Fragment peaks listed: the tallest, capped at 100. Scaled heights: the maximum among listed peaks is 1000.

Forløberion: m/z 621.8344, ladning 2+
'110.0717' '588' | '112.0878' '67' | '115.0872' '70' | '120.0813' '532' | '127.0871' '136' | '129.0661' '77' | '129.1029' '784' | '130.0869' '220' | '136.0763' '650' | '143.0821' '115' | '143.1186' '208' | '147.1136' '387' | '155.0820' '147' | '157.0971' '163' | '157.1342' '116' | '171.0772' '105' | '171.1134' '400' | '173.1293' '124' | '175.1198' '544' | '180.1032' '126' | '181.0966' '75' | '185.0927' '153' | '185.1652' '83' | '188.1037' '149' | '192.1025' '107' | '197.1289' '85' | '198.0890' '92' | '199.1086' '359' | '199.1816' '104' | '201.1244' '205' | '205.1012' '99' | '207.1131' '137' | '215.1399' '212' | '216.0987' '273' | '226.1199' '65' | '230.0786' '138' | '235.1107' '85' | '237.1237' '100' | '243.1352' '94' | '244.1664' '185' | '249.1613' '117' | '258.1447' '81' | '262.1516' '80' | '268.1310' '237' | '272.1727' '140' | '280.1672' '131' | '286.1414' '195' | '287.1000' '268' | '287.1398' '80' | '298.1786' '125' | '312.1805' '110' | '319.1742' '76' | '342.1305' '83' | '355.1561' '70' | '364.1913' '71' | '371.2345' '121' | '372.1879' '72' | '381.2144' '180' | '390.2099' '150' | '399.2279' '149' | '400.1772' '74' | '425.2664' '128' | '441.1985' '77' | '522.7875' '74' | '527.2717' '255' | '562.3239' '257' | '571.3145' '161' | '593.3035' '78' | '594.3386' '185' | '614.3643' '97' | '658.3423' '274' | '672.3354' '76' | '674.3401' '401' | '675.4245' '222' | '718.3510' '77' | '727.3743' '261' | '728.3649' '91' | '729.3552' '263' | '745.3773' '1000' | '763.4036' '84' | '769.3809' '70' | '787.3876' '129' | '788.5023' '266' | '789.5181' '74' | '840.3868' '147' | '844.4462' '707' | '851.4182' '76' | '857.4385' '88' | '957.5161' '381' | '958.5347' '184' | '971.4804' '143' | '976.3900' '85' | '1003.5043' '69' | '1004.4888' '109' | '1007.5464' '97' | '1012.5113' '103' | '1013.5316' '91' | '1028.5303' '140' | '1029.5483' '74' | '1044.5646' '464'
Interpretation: TPSLVAFHAGSR
ID confidence: 0.99
Chemical formula: C55H87N17O16
Calculated monoisotopic mass: 1241.6517 Da
Error: +2.1 ppm
Observed mass: 1241.654 Da
Order not fixed by the main ion series: none
What each peak is:
175.1198  y1
262.1516  y2
319.1742  y3
390.2099  y4
527.2717  y5
674.3401  y6
745.3773  y7
844.4462  y8
1044.5646  y10
522.7875  y10++
571.3145  y11++
199.1086  b2
286.1414  b3
399.2279  b4
727.3743  y7-H2O
364.1913  y7-H2O++
181.0966  b2-H2O
268.1310  b3-H2O
381.2144  b4-H2O
171.1134  a2
258.1447  a3
129.0661  int. AG
157.0971  int. PS-CO
173.1293  int. SL-CO
185.0927  int. PS
198.0890  int. AGS-H2O
201.1244  int. SL
216.0987  int. AGS
280.1672  int. PSL-H2O
298.1786  int. PSL
110.0717  imm H
112.0878  imm R-NH3
120.0813  imm F

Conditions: The digestion used trypsin. Fragmentation was carried out by HCD.